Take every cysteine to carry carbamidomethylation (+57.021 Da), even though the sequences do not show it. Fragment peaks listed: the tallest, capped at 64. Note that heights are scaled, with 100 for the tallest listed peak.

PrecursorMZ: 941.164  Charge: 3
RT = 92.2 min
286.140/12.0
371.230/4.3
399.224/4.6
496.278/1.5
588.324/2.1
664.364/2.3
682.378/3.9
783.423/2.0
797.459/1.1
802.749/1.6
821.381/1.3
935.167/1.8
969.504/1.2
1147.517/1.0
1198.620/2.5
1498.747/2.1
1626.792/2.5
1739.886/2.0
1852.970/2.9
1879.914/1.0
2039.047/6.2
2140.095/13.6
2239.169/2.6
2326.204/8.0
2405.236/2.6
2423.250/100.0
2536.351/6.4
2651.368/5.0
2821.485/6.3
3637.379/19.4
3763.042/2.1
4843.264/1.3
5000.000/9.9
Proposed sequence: GLDLPSVTWILQYHPTSPIDYIHR - firm
Calculated mass: 2820.4599 Da
Intensity explained: 83%
Cleavages seen: 13 of 23
Observed mass: 2820.470 Da
Residues the ladder does not order: G1-L2, Y13-H14, P15-D20, Y21-R24
Ions assigned: 2423.25 = y20, 2140.10 = y17, 286.14 = b3, 2326.20 = y19, 2536.35 = y21, 2821.49 = p, 2039.05 = y16, 2651.37 = y22, 399.22 = b4, 371.23 = a4, 682.38 = b7, 1852.97 = y15, 2239.17 = y18, 2405.24 = y20-H2O, 1198.62 = y10, 1626.79 = y13, 664.36 = b7-H2O, 1498.75 = y12, 588.32 = y4, 1739.89 = y14, 783.42 = b8, 496.28 = b5, 969.50 = b9

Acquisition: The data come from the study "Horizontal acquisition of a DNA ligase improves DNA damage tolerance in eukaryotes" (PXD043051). Origin (species): Adineta vaga. The peptides result from digestion with trypsin. Tandem mass spectra were obtained on timsTOF Pro.